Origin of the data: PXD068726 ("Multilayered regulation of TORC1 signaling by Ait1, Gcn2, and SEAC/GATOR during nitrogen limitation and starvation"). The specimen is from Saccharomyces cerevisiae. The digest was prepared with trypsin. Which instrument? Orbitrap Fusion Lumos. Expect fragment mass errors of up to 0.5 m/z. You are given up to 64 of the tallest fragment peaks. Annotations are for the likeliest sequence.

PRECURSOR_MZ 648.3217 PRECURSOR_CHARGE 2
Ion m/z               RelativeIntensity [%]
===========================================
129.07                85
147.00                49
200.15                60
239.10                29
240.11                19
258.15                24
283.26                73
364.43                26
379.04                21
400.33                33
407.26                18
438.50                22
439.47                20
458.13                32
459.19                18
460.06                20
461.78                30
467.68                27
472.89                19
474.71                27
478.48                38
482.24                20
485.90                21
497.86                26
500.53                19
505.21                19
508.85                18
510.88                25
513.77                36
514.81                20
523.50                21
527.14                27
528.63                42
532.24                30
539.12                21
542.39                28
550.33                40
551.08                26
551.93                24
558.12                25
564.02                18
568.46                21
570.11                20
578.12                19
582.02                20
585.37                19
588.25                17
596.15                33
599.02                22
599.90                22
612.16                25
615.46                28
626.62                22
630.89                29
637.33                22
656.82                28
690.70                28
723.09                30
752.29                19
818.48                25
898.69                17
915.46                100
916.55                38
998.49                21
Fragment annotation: [(147.00, "y1 +K"), (588.25, "y5"), (818.48, "y7 +TE"), (915.46, "y8 +P"), (200.15, "b2 +KA"), (129.07, "y1-H2O"), (258.15, "y2-H2O"), (998.49, "y9-H3PO4"), (283.26, "b3-H3PO4"), (460.06, "b4-H2O"), (461.78, "b9-H3PO4++"), (458.13, "y8++ or y4-NH3"), (916.55, "y8 isotope")]
Potential peptides: {"KAT(ph)PTELAQEK": "99%"}
Modifications: phosphorylation on T3 | Theoretical neutral mass: 1294.6170 Da | Precursor error: +9.1 ppm | Explained intensity: 32% | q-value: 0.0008 | Neutral mass: 1294.629 Da | Order not shown by the fragments: K1-A2, T5-E6, L7-E10